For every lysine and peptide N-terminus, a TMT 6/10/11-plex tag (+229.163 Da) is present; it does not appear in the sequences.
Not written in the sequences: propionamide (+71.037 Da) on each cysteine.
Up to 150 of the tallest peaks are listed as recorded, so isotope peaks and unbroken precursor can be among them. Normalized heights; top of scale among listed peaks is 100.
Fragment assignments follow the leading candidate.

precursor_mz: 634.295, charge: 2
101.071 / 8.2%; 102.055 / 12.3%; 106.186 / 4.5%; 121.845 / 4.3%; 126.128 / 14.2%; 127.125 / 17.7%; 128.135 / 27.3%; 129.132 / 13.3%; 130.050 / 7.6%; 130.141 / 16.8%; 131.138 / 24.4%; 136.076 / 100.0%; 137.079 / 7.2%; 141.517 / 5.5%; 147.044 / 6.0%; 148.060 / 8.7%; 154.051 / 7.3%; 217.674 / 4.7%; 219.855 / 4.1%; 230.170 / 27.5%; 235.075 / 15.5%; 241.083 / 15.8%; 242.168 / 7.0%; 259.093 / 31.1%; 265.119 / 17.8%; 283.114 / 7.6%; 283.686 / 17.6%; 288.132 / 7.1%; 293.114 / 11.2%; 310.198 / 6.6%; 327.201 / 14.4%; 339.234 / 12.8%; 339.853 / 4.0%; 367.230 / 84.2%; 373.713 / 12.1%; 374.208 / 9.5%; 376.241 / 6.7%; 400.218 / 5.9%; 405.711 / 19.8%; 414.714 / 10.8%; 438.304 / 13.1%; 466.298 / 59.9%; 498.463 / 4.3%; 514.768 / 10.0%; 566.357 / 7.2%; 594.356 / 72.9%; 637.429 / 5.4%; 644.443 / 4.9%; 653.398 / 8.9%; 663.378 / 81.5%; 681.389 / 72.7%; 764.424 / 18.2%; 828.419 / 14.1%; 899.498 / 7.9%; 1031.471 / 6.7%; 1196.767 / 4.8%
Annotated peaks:
mz,ion
148.060,y1
367.230,b1
466.298,b2
594.356,b3
681.389,b4
828.419,b5
414.714,b5^2
130.050,y1-H2O
259.093,y2-H2O
663.378,b4-H2O
764.424,b5-CH4SO
405.711,b5-H2O^2
339.234,a1
438.304,a2
566.357,a3
235.075,int. SM(+15.99)
265.119,int. YE-CO
293.114,int. YE
101.071,imm Q
102.055,imm E
136.076,imm Y
230.170,cleaved tag
126.128,tag reporter
127.125,tag reporter
128.135,tag reporter
129.132,tag reporter
130.141,tag reporter
131.138,tag reporter
137.079,imm Y 13C
Candidates, best first: {"HVQSM(+15.99)YEE": 0.98}
Calculated mass: 1266.5753 Da | Matched intensity: 80% | Order not fixed by the main ion series: Y6-E7

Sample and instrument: Organism: Mus musculus. Myelin purified from brain by sucrose gradient; acetone precipitation, DTT reduction, acrylamide alkylation, trypsin digestion, TMTsixplex labelling, OFFGEL fractionation (12 fractions), StageTip desalting; Easy-nLC C18 60 min gradient, Orbitrap Velos HCD top10. Conditions of this sample: material: brain myelin; mixed conditions: wild type and FA2H knockout at 6, 13 and 17 months. Digestion was done with trypsin. MS/MS acquired on LTQ Orbitrap Velos. Fragment peaks have been charge-reduced to 1+ wherever their charge could be determined.